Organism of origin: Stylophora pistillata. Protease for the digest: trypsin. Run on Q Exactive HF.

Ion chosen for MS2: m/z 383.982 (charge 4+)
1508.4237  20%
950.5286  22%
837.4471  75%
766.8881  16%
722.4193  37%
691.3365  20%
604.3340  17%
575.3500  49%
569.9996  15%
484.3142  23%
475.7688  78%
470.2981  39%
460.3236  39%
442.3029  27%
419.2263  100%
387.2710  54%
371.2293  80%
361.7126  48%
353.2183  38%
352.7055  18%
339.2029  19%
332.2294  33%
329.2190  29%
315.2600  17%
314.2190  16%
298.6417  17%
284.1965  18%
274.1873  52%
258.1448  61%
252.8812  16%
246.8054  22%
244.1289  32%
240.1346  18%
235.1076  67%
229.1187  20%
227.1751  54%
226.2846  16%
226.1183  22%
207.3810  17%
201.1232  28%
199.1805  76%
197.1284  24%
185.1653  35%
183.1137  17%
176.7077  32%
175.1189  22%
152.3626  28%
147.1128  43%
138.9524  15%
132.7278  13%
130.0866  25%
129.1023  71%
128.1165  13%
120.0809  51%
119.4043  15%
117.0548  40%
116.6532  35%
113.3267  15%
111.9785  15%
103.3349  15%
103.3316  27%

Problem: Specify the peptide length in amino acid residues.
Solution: Number of residues: 14.

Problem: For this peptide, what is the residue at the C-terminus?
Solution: That is lysine (K).

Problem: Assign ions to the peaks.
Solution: 147.11 y1, 332.23 y3, 460.32 y4, 575.35 y5, 722.42 y6, 361.71 y6(2+), 837.45 y7, 419.23 y7(2+), 950.53 y8, 475.77 y8(2+), 604.33 y11(2+), 227.18 b2, 470.30 b5, 129.10 y1-H2O, 130.09 y1-NH3, 314.22 y3-H2O, 352.71 y6-H2O(2+), 199.18 a2, 442.30 a5, 226.12 internal VSG-H2O, 240.13 internal SGL-H2O, 244.13 internal VSG, 258.14 internal SGL, 284.20 internal GLL, 371.23 internal SGLL, 120.08 immonium F

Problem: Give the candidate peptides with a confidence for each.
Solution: ILVSGLLDFDKGKK
Match confidence: 99%
Other contenders: n/a